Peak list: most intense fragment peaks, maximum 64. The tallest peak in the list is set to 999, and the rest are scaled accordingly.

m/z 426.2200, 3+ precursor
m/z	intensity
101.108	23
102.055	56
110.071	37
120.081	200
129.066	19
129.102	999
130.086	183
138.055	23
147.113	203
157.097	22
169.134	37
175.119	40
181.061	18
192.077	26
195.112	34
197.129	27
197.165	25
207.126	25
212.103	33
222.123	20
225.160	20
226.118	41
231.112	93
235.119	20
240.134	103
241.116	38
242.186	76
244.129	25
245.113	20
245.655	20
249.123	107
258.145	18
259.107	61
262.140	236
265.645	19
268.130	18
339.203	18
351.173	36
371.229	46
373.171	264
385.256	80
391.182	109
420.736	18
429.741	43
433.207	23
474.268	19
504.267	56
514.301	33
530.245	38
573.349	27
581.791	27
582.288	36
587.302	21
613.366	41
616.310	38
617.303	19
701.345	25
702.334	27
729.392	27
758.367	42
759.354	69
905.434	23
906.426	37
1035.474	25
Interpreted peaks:
ion	m/z
y1 +K	147.11
y2 +D	262.14
y3 +E	391.18
y4 +L	504.27
y6 +N(-nh3)T	702.33
y7 +G	759.35
y8 +F	906.43
y9 +E	1035.47
y10++ +K	582.29
b2 +LK	242.19
b3 +E	371.23
y1-H2O	129.10
y1-NH3	130.09
y2-H2O	244.13
y2-NH3	245.11
y3-H2O	373.17
y5-H2O	587.30
b2-NH3	225.16
imm K	101.11
imm E	102.06
imm F	120.08
Assignment: LKEFGN(-nh3)TLEDK [leaning, 75%]

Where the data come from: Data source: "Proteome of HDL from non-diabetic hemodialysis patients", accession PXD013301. Biological source: Homo sapiens. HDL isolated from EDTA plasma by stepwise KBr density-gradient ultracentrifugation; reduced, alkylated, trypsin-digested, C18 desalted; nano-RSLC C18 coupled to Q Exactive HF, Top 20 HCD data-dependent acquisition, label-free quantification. Recorded for this sample: material: HDL from plasma; clinical group: hemodialysis, non-diabetic. The peptides result from digestion with trypsin.